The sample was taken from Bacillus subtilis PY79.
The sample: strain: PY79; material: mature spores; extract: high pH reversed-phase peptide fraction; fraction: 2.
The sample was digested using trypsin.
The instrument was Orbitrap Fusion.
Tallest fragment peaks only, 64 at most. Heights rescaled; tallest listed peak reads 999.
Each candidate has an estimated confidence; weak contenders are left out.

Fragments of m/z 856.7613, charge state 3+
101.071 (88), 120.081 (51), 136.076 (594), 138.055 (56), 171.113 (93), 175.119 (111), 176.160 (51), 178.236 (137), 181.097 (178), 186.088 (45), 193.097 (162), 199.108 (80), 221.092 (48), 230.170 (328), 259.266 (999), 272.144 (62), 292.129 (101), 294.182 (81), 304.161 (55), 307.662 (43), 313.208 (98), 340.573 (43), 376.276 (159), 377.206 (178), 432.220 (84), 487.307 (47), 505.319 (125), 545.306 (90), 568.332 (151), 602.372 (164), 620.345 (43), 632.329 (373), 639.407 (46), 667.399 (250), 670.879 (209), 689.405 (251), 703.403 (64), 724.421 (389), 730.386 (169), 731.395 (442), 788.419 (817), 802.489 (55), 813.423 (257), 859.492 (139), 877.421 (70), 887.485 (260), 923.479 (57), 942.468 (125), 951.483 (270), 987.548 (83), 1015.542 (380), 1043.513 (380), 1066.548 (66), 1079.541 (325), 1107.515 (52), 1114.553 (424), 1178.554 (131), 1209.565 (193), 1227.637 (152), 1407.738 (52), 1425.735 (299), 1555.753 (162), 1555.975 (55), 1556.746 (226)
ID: [TMT6plex]-M[Oxidation]PSAVGYQPTLATEM[Oxidation]GQLQER (prob. 99%)
Molecular formula: C106[13C]4H179N28[15N]O37S2
Calculated mass: 2567.2563 Da
Mass error: +2.3 ppm
Intensity explained: 62%
Backbone bonds with an ion: 14 of 20
Protein's organism: Bacillus subtilis
Precursor neutral mass: 2567.262 Da
Assignments: Q immonium (101.071), Y immonium (136.076), y_1 (175.119), whole tag (230.170), y_2 (304.161), b_1 (377.206), y_3 (432.220), y_4 (545.306), b_4-CH4SO (568.332), b_4 (632.329), b_5-CH4SO (667.399), a_5 (703.403), b_6-CH4SO (724.421), y_6 (730.386), b_5 (731.395), b_6 (788.419), y_7-CH4SO (813.423), y_7 (877.421), b_7-CH4SO (887.485), y_8-CH4SO (942.468), b_7 (951.483), b_8-CH4SO (1015.542), y_9-CH4SO (1043.513), b_8 (1079.541), y_9 (1107.515), y_10-CH4SO (1114.553), y_10 (1178.554), y_11-CH4SO (1227.637), y_13-CH4SO (1425.735)